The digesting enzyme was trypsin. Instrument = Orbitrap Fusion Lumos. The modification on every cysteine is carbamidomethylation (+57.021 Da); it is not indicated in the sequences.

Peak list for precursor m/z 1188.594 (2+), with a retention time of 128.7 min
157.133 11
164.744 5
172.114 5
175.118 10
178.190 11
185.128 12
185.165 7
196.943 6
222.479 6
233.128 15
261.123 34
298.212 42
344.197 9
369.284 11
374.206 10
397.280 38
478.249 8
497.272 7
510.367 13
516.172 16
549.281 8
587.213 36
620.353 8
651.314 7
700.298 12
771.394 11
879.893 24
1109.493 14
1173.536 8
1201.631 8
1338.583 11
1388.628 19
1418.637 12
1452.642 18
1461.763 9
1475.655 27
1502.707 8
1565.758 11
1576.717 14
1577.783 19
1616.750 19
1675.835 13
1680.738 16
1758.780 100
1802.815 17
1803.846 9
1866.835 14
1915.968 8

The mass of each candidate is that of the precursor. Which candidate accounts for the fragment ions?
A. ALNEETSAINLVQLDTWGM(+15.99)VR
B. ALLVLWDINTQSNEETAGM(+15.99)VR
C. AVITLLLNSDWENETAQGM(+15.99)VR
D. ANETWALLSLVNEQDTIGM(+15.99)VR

It is B, ALLVLWDINTQSNEETAGM(+15.99)VR. Matches (b and y ions) = 3 for A, 12 for B, 2 for C and 2 for D.

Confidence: confident, 99%
Assigned peaks: 175.12 -> y1 +R, 478.25 -> y4 +GM(+15.99)V, 549.28 -> y5 +A, 1109.49 -> y10, 1338.58 -> y12 +TQ, 1452.64 -> y13 +N, 1680.74 -> y15 +DI, 1866.84 -> y16 +W, 185.13 -> b2 +AL, 298.21 -> b3 +L, 397.28 -> b4 +V, 510.37 -> b5 +L, 1616.75 -> y15-CH4SO, 157.13 -> a2, 369.28 -> a4
Likely also present: VFPYIPWGPDVNNTVCTNER [z=2] - 344.20 -> b3, 1418.64 -> y12, 1475.66 -> y13, 1758.78 -> y15